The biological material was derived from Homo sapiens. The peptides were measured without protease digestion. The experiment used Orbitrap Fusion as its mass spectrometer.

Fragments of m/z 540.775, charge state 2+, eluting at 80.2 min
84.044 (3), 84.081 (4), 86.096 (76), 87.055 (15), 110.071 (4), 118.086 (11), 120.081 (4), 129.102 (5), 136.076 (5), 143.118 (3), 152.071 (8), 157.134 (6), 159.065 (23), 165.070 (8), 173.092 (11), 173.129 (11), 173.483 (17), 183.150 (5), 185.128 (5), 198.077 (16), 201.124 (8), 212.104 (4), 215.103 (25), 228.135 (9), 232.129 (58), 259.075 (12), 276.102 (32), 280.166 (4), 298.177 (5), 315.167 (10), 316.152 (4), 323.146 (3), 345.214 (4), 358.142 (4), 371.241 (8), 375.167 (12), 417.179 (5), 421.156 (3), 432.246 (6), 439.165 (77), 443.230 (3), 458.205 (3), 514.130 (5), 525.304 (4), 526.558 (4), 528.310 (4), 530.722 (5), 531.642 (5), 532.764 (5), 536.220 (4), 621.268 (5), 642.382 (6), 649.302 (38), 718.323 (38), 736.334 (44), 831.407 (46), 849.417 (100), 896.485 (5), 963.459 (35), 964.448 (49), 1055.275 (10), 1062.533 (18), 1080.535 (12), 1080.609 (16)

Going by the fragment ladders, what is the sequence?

The precursor's neutral mass is 1079.535 Da, given m/z 540.775 and charge 2+.

y ladder, read from the C-terminal end, beginning with water plus a proton (19.018):
y1 118.086: +99.068 = V
y2 232.129: +114.043 = N
y3 345.214: +113.085 = L/I
y4 432.246: +87.032 = S
y6 642.382: +210.136 = maybe L/I + P; order not shown
Interval from the last y ion to the full peptide (MH+): 438.16 = a gap (residues unknown)

Start at 1.007 (a proton) and follow the b series from the N-terminus:
b2 276.102: +275.095 = maybe M(+15.99) + Q; order not shown
b3 439.165: +163.063 = Y
b4 536.220: +97.055 = P
b5 649.302: +113.082 = L/I
b6 736.334: +87.032 = S
b7 849.417: +113.083 = L/I
b8 963.459: +114.042 = N
Spacing between the final b ion and MH+ minus water: 99.07 = V

That gives {275.095}YPLSLNV; these steps do not settle the rest. Read L as L or I.

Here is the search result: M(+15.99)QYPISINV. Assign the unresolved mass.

275.095: M(+15.99)Q, 275.094 by calculation
Peptide mass: 1079.532 Da (calculated).

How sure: near certain
Peaks accounted for: 84.044 (imm Q-NH3), 86.096 (imm L/I), 87.055 (imm N), 118.086 (y1), 136.076 (imm Y), 173.129 (int(IS-CO)), 201.124 (int(IS)), 212.104 (b2-CH4SO), 215.103 (y2-NH3), 228.135 (int(IN)), 232.129 (y2), 259.075 (b2-NH3), 276.102 (b2), 280.166 (int(PIS-H2O)), 298.177 (int(PIS)), 315.167 (int(SIN)), 345.214 (y3), 375.167 (b3-CH4SO), 421.156 (b3-H2O), 432.246 (y4), 439.165 (b3), 525.304 (int(PISIN)), 536.220 (b4), 642.382 (y6), 649.302 (b5), 718.323 (b6-H2O), 736.334 (b6), 831.407 (b7-H2O), 849.417 (b7), 963.459 (b8), 1080.535 (prec)